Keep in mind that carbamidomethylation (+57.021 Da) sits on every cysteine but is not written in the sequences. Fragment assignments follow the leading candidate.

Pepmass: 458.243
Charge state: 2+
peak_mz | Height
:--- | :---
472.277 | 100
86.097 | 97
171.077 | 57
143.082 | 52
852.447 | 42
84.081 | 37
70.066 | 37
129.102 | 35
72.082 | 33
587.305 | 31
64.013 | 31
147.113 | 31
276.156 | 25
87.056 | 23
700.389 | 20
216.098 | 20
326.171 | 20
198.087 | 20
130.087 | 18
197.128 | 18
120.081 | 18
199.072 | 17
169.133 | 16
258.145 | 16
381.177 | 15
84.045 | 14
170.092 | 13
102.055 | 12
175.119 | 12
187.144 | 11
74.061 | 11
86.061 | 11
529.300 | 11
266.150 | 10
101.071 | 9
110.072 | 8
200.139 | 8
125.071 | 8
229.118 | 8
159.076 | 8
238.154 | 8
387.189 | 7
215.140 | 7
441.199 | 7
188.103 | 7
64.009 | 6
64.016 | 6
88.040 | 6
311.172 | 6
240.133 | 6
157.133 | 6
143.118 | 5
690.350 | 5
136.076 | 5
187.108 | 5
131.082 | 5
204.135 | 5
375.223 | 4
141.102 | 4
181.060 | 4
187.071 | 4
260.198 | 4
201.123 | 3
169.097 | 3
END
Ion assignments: 147.11: y1; 260.20: y2; 375.22: y3; 472.28: y4; 700.39: y6; 216.10: b2; 129.10: y1-H2O; 130.09: y1-NH3; 198.09: b2-H2O; 199.07: b2-NH3; 188.10: a2; 326.17: internal VEP; 441.20: internal VEPD; 70.07: immonium P; 72.08: immonium V; 84.05: immonium E-H2O; 84.08: immonium K-NH3; 86.10: immonium L/I; 88.04: immonium D; 101.07: immonium Q; 102.06: immonium E
Rank 1: SQVEPDIK
Confidence in the match: confident, 98%
Modifications: none
Intensity explained: 49%
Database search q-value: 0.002
Organism: Mus musculus
Peptide ends: one end was not made by the enzyme
Residues the ladder does not order: S1-Q2, V3-E4

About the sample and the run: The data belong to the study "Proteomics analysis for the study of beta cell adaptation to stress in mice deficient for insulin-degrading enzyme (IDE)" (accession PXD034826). The origin of the sample is Mus musculus. Recorded for this sample: strain: NOD; material: pancreatic islets. Peptides were generated by digestion with trypsin. Instrument of acquisition: timsTOF. The peak lists were processed by MaxQuant, which moves fragments of known charge to their 1+ m/z.